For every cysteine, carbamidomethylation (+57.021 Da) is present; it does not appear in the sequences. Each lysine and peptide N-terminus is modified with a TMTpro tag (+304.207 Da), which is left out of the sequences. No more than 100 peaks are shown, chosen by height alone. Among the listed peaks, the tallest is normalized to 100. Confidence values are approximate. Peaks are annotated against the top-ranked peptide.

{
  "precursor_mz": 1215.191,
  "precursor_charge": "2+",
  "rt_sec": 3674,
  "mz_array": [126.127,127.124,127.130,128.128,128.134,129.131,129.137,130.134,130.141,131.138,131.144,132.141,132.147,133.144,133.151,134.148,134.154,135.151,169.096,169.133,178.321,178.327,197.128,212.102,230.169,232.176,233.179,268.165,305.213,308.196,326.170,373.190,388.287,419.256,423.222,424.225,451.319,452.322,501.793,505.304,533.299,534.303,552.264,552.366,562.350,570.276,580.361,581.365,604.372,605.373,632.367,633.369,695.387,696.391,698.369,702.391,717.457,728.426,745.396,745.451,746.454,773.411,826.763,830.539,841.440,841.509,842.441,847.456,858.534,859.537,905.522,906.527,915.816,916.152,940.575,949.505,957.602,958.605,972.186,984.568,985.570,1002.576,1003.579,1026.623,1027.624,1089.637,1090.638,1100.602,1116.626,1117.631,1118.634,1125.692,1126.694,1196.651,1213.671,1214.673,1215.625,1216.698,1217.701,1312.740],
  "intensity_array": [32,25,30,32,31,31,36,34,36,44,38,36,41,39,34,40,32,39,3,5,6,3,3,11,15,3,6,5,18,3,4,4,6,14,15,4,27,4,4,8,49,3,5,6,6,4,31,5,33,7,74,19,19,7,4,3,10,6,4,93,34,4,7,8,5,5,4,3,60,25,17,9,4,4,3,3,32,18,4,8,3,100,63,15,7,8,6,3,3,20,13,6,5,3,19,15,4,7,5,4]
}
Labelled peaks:
451.319 y1+ +K
580.361 y2+ +E
695.387 y3+ +D
905.522 y5+ +PI
1002.576 y6+ +P
1116.626 y7+ +N
1312.740 y9+ +VP
419.256 b1+ +N
533.299 b2+ +N
632.367 b3+ +V
745.451 b4+ +L
858.534 b5+ +I
957.602 b6+ +V
1117.631 b7+ +C
562.350 y2-H2O+
984.568 y6-H2O+
1196.651 y8-NH3+
728.426 b4-NH3+
841.509 b5-NH3+
940.575 b6-NH3+
1100.602 b7-NH3+
505.304 a2+
604.372 a3+
717.457 a4+
830.539 a5+
1089.637 a7+
169.133 int VP-CO
197.128 int VP
212.102 int PN
308.196 int PPI
326.170 int PID
373.190 int IVC
423.222 int PPID
552.264 int PPIDE
305.213 tag ion
126.127 reporter
127.124 reporter
127.130 reporter
128.128 reporter
128.134 reporter
129.131 reporter
129.137 reporter
130.134 reporter
130.141 reporter
131.138 reporter
131.144 reporter
132.141 reporter
132.147 reporter
133.144 reporter
133.151 reporter
134.148 reporter
134.154 reporter
135.151 reporter
424.225 int PPID iso1
452.322 y1+ iso1
534.303 b2+ iso1
581.365 y2+ iso1
605.373 a3+ iso1
633.369 b3+ iso1
696.391 y3+ iso1
746.454 b4+ iso1
859.537 b5+ iso1
906.527 y5+ iso1
958.605 b6+ iso1
985.570 y6-H2O+ iso1
1003.579 y6+ iso1
1090.638 a7+ iso1
1118.634 b7+ iso1
Rank 1: NNVLIVCVPNPPIDEK
Match probability: 99%
Mods: only the fixed ones; Chemical formula: C96[13C]14H183N23[15N]4O31S; From protein: Nuclear pore complex protein Nup50 (NUP50, Q9UKX7); Position in protein: 422-437

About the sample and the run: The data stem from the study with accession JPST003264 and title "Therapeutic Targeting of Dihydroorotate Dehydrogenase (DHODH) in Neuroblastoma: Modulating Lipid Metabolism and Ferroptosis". Taxonomy: Homo sapiens. The study tests whether the multi-kinase inhibitor Regorafenib acts through DHODH inhibition in neuroblastoma. Proteomes of SK-N-BE(2)C cells treated with Regorafenib or DMSO were compared with DHODH shRNA knockdown and LacZ control cells, three biological replicates each. All samples were multiplexed in one TMTpro 18-plex set and fractionated. Cells lysed in SDC/SLS phase-transfer buffer, reduced, alkylated, Lys-C/trypsin digested, TMTpro 18-plex labelled, pooled, high-pH reversed-phase fractionated into 8 fractions; nano-LC C18 50 min gradient, Orbitrap Fusion Lumos DDA HCD MS2. Conditions of this sample: strain: SK-N-BE(2)C; material: cells; medium: DMEM with 10% fetal bovine serum; mixed conditions: Regorafenib vs DMSO vehicle, DHODH shRNA knockdown vs LacZ control; fraction: fraction 7. The digestion used trypsin. Instrument: Orbitrap Fusion Lumos (fragmentation by HCD).